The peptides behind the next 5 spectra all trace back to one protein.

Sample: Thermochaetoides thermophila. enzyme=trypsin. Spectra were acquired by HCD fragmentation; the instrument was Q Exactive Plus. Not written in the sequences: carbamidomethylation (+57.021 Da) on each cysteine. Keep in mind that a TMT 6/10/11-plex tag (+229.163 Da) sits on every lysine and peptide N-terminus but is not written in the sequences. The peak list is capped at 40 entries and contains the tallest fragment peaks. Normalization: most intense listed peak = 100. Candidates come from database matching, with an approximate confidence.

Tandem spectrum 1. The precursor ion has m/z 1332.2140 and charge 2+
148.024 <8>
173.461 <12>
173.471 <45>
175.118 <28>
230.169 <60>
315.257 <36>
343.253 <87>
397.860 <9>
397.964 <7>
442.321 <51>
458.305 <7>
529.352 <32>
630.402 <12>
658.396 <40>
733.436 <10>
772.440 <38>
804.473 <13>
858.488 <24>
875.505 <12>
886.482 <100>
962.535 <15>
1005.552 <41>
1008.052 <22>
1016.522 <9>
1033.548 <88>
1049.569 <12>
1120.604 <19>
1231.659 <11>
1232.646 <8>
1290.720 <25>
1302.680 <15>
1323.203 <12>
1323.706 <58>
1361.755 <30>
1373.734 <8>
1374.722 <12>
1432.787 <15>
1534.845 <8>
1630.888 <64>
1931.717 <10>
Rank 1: IVSENNFPTAAGLASSAAGFAALVR
Estimated confidence: confident
Other candidates: nothing close
Interpreted peaks:
148.024 <8> [?]
173.461 <12> [?]
173.471 <45> [?]
175.118 <28> [y1]
230.169 <60> [whole tag]
315.257 <36> [a1]
343.253 <87> [b1]
397.860 <9> [?]
397.964 <7> [?]
442.321 <51> [b2]
458.305 <7> [y4]
529.352 <32> [b3]
630.402 <12> [a4]
658.396 <40> [b4]
733.436 <10> [y7]
772.440 <38> [b5]
804.473 <13> [y8]
858.488 <24> [y9-NH3]
875.505 <12> [y9]
886.482 <100> [b6]
962.535 <15> [y10]
1005.552 <41> [a7]
1008.052 <22> [?]
1016.522 <9> [b7-NH3]
1033.548 <88> [b7]
1049.569 <12> [y11]
1120.604 <19> [y12]
1231.659 <11> [b9]
1232.646 <8> [?]
1290.720 <25> [y14]
1302.680 <15> [b10]
1323.203 <12> [precursor-H2O 2+]
1323.706 <58> [precursor-NH3 2+]
1361.755 <30> [y15]
1373.734 <8> [b11]
1374.722 <12> [?]
1432.787 <15> [y16]
1534.845 <8> [?]
1630.888 <64> [y18]
1931.717 <10> [?]

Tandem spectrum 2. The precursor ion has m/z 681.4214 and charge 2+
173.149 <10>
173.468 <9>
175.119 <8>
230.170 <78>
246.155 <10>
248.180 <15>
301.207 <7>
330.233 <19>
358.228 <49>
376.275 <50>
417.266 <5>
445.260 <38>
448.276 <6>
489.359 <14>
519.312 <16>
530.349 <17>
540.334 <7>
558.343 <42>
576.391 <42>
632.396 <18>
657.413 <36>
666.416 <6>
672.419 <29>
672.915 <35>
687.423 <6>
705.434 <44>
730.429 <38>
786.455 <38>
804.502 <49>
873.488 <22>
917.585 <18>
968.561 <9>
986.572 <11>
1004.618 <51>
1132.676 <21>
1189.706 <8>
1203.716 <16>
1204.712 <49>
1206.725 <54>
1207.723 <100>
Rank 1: QSIVESLK
Estimated confidence: confident
Other candidates: nothing close
Interpreted peaks:
173.149 <10> [?]
173.468 <9> [?]
175.119 <8> [?]
230.170 <78> [whole tag]
246.155 <10> [?]
248.180 <15> [?]
301.207 <7> [?]
330.233 <19> [a1]
358.228 <49> [b1]
376.275 <50> [y1]
417.266 <5> [a2]
445.260 <38> [b2]
448.276 <6> [?]
489.359 <14> [y2]
519.312 <16> [?]
530.349 <17> [a3]
540.334 <7> [b3-H2O]
558.343 <42> [b3]
576.391 <42> [y3]
632.396 <18> [?]
657.413 <36> [b4]
666.416 <6> [?]
672.419 <29> [precursor-H2O 2+]
672.915 <35> [precursor-NH3 2+]
687.423 <6> [y4-H2O]
705.434 <44> [y4]
730.429 <38> [?]
786.455 <38> [b5]
804.502 <49> [y5]
873.488 <22> [b6]
917.585 <18> [y6]
968.561 <9> [b7-H2O]
986.572 <11> [b7]
1004.618 <51> [y7]
1132.676 <21> [?]
1189.706 <8> [?]
1203.716 <16> [?]
1204.712 <49> [?]
1206.725 <54> [?]
1207.723 <100> [?]

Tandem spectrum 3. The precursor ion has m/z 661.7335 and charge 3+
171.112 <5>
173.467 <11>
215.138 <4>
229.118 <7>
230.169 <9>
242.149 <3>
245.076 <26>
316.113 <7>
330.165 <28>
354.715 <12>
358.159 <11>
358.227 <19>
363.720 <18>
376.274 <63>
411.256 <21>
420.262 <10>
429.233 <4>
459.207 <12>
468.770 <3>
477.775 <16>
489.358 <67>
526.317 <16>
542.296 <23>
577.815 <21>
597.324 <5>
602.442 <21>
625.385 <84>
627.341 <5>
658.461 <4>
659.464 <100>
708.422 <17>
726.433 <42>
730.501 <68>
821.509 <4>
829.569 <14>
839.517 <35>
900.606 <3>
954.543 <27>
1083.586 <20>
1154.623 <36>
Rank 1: QPAVTLDEAVAGLLK
Estimated confidence: confident
Other candidates: nothing close
Interpreted peaks:
171.112 <5> [int. AV]
173.467 <11> [?]
215.138 <4> [int. TL]
229.118 <7> [int. LD]
230.169 <9> [whole tag]
242.149 <3> [int. AVA]
245.076 <26> [int. DE]
316.113 <7> [int. DEA]
330.165 <28> [int. TLD]
354.715 <12> [?]
358.159 <11> [int. LDE]
358.227 <19> [b1]
363.720 <18> [?]
376.274 <63> [y1]
411.256 <21> [?]
420.262 <10> [?]
429.233 <4> [int. VTLD]
459.207 <12> [int. TLDE]
468.770 <3> [?]
477.775 <16> [?]
489.358 <67> [y2]
526.317 <16> [b3]
542.296 <23> [?]
577.815 <21> [?]
597.324 <5> [int. PAVTLD]
602.442 <21> [y3]
625.385 <84> [b4]
627.341 <5> [?]
658.461 <4> [?]
659.464 <100> [y4]
708.422 <17> [b5-H2O]
726.433 <42> [b5]
730.501 <68> [y5]
821.509 <4> [b6-H2O]
829.569 <14> [y6]
839.517 <35> [b6]
900.606 <3> [y7]
954.543 <27> [b7]
1083.586 <20> [b8]
1154.623 <36> [b9]

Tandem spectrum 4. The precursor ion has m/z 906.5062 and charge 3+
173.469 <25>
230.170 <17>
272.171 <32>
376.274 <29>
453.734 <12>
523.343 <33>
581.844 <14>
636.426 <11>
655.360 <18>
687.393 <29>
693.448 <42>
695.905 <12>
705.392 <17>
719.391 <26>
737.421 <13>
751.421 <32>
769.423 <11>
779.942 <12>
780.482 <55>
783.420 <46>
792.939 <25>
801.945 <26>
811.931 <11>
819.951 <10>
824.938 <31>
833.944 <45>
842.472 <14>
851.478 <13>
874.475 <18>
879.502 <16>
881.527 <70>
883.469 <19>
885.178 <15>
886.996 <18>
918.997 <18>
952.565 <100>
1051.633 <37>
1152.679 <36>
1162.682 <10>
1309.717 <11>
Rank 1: KGVSSTSGM[+15.9949]QQTVATSGLFK
Estimated confidence: confident
Other candidates: nothing close
Interpreted peaks:
173.469 <25> [?]
230.170 <17> [whole tag]
272.171 <32> [?]
376.274 <29> [y1]
453.734 <12> [?]
523.343 <33> [y2]
581.844 <14> [b8 2+]
636.426 <11> [y3]
655.360 <18> [b9 2+]
687.393 <29> [?]
693.448 <42> [y4]
695.905 <12> [?]
705.392 <17> [?]
719.391 <26> [b10 2+]
737.421 <13> [?]
751.421 <32> [?]
769.423 <11> [?]
779.942 <12> [?]
780.482 <55> [y5]
783.420 <46> [b11 2+]
792.939 <25> [?]
801.945 <26> [?]
811.931 <11> [?]
819.951 <10> [?]
824.938 <31> [b12-H2O 2+]
833.944 <45> [b12 2+]
842.472 <14> [?]
851.478 <13> [?]
874.475 <18> [b13-H2O 2+]
879.502 <16> [?]
881.527 <70> [y6]
883.469 <19> [b13 2+]
885.178 <15> [precursor-CH4SO 3+]
886.996 <18> [?]
918.997 <18> [b14 2+]
952.565 <100> [y7]
1051.633 <37> [y8]
1152.679 <36> [y9]
1162.682 <10> [b8]
1309.717 <11> [b9]

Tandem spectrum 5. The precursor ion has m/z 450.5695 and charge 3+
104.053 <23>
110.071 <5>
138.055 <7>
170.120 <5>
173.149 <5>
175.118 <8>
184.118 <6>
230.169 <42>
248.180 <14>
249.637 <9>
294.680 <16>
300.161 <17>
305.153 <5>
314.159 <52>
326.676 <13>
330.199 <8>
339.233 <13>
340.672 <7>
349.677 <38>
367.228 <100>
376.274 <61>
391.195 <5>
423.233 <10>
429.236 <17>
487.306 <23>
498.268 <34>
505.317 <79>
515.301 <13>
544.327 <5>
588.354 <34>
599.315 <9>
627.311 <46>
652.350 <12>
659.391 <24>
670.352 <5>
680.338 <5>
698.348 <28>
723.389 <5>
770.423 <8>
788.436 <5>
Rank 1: HMEAM[+15.9949]EK
Estimated confidence: confident
Other candidates: nothing close
Interpreted peaks:
104.053 <23> [immonium M]
110.071 <5> [immonium H]
138.055 <7> [?]
170.120 <5> [?]
173.149 <5> [?]
175.118 <8> [?]
184.118 <6> [b1 2+]
230.169 <42> [whole tag]
248.180 <14> [?]
249.637 <9> [b2 2+]
294.680 <16> [y3-CH4SO 2+]
300.161 <17> [?]
305.153 <5> [b3-H2O 2+]
314.159 <52> [b3 2+]
326.676 <13> [y3 2+]
330.199 <8> [?]
339.233 <13> [a1]
340.672 <7> [b4-H2O 2+]
349.677 <38> [b4 2+]
367.228 <100> [b1]
376.274 <61> [y1]
391.195 <5> [?]
423.233 <10> [?]
429.236 <17> [precursor-CH4SO 3+]
487.306 <23> [y2-H2O]
498.268 <34> [b2]
505.317 <79> [y2]
515.301 <13> [?]
544.327 <5> [?]
588.354 <34> [y3-CH4SO]
599.315 <9> [a3]
627.311 <46> [b3]
652.350 <12> [y3]
659.391 <24> [y4-CH4SO]
670.352 <5> [a4]
680.338 <5> [b4-H2O]
698.348 <28> [b4]
723.389 <5> [y4]
770.423 <8> [?]
788.436 <5> [y5-CH4SO]

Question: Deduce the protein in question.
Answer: Diphosphomevalonate decarboxylase (CTHT_0020910, G0S3G3, Chaetomium thermophilum).

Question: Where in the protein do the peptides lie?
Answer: IVSENNFPTAAGLASSAAGFAALVR (110-134), KGVSSTSGMQQTVATSGLFK (208-227), HMEAMEK (237-243), QSIVESLK (340-347), QPAVTLDEAVAGLLK (348-362).

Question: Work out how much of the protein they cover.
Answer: Covered residues: 75/394 (19%).